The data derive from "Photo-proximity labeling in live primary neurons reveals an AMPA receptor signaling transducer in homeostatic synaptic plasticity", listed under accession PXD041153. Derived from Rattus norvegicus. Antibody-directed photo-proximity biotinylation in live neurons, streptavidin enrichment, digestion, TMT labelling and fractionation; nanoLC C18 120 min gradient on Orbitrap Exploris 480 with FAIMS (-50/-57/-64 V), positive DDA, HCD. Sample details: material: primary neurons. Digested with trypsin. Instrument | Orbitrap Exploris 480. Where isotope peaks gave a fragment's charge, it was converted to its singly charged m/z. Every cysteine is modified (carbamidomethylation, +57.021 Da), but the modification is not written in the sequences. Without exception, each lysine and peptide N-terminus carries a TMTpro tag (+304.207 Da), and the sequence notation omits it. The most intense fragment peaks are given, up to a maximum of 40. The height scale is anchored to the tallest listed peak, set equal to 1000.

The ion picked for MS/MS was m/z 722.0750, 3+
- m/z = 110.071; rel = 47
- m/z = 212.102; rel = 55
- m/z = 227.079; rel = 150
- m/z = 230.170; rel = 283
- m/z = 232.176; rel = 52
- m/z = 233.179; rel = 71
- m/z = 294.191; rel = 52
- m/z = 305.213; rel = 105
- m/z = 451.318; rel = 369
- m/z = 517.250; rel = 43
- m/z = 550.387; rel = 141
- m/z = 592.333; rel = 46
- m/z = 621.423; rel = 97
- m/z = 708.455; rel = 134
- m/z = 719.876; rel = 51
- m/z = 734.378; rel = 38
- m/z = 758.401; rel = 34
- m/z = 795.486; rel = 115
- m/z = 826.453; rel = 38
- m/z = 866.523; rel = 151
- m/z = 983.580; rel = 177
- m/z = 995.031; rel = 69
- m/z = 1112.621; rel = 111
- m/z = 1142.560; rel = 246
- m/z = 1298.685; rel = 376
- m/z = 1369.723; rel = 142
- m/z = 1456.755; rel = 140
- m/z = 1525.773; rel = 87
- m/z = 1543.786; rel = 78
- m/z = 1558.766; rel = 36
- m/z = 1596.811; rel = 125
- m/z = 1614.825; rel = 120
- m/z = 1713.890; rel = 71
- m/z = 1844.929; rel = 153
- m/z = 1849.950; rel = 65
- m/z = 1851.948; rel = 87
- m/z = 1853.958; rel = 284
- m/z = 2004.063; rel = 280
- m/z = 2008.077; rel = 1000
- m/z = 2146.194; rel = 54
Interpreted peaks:
mz,ion
451.318,y1
550.387,y2
621.423,y3
708.455,y4
795.486,y5
866.523,y6
983.580,b3
1112.621,b4
592.333,b5²⁺
1298.685,b6
1369.723,b7
1456.755,b8
1543.786,b9
1614.825,b10
1713.890,b11
719.876,b8-H2O²⁺
1525.773,b9-H2O
1596.811,b10-H2O
305.213,tag ion
Call: KMDEADASSAVK
Confidence in the match: 99%
Other candidates: none in contention
Formula: C74[13C]21H161N17[15N]6O30S | Monoisotopic mass: 2163.2027 Da | Precursor mass error: +0.2 ppm | Intensity explained: 46% | Bond coverage: 9 of 11 | Source protein: TAR DNA-binding protein 43 (Tardbp, A0A8I6GLU8) | Organism: Rattus norvegicus | Observed mass: 2163.203 Da | Order not shown by the fragments: K1-D3